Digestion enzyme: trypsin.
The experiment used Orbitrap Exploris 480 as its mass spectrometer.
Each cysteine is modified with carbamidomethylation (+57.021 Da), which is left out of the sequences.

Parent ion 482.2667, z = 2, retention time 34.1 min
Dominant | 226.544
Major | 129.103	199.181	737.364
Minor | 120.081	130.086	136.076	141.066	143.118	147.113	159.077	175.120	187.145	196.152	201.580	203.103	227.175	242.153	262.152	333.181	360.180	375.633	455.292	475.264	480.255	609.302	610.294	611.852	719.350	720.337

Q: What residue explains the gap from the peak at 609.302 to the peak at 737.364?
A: The observed gap, 128.062, agrees with the residue mass of glutamine (Q), 128.059.

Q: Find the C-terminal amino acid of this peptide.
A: R, that is, arginine.

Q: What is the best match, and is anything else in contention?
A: LIQEFASR (confident, 99%)

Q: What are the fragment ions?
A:
- 737.364: y6
- 199.181: a2
- 120.081: imm(F)
- 175.120: y1
- 720.337: y6-17
- 360.180: y6-18^2
- 480.255: y4
- 609.302: y5
- 141.066: int(AS-18)
- 159.077: int(AS)
- 227.175: b2
- 262.152: y2
- 242.153: int(IQ)
- 719.350: y6-18

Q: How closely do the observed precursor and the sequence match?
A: Theoretical m/z = 482.2665, thus error = +0.3 ppm.

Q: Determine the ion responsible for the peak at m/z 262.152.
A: For m/z 262.152, the assignment is y2: the last 2 residues (SR), charge 1+.